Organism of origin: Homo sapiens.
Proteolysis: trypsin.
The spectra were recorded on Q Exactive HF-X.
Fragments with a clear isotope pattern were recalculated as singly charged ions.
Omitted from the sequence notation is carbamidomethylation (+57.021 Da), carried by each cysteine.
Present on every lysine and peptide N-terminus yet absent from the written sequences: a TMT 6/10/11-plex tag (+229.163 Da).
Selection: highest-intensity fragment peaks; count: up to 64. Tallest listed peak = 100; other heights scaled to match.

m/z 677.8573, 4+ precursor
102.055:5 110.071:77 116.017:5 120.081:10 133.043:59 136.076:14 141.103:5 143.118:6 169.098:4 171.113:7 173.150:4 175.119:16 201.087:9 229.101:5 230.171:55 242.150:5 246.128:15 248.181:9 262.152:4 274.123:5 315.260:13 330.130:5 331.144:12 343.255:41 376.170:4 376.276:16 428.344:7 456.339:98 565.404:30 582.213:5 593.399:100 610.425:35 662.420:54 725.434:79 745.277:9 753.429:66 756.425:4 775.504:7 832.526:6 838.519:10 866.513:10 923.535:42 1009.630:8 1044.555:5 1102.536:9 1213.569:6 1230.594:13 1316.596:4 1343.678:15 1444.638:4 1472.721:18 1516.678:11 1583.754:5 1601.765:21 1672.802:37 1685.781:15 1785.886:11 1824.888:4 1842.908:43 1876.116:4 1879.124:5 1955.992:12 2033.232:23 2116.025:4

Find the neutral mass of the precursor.
It is 2707.400 Da, since (m/z − 1.00728) × 4 gives that value.

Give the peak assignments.
102.055 [E immonium], 110.071 [H immonium], 133.043 [C(cam) immonium], 136.076 [Y immonium], 143.118 [int LG-28], 171.113 [int LG], 175.119 [y(1)], 201.087 [int AE], 230.171 [whole tag], 242.150 [int IQ], 246.128 [int CL-28], 262.152 [y(2)], 274.123 [int CL], 315.260 [a(1)], 330.130 [int AEE], 331.144 [int CLG], 343.255 [b(1)], 428.344 [a(2)], 456.339 [b(2)], 565.404 [a(3)], 582.213 [y(4)], 593.399 [b(3)], 725.434 [a(4)], 745.277 [y(5)], 753.429 [b(4)], 838.519 [a(5)], 866.513 [b(5)], 923.535 [b(6)], 1102.536 [y(6)], 1213.569 [y(7)-17], 1230.594 [y(7)], 1343.678 [y(8)], 1472.721 [y(9)], 1583.754 [y(10)-18], 1601.765 [y(10)], 1672.802 [y(11)], 1785.886 [y(12)], 1824.888 [y(13)-18], 1842.908 [y(13)], 1955.992 [y(14)], 2116.025 [y(15)]

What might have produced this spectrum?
{"ILHCLGLAEEIQKYCCSR": "99%"}

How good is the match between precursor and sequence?
Calc. m/z 677.8576, error -0.5 ppm.

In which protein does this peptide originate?
Biliverdin reductase A (BLVRA, P53004), residues 278 to 295.

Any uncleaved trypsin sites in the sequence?
Uncut after K13; total 1.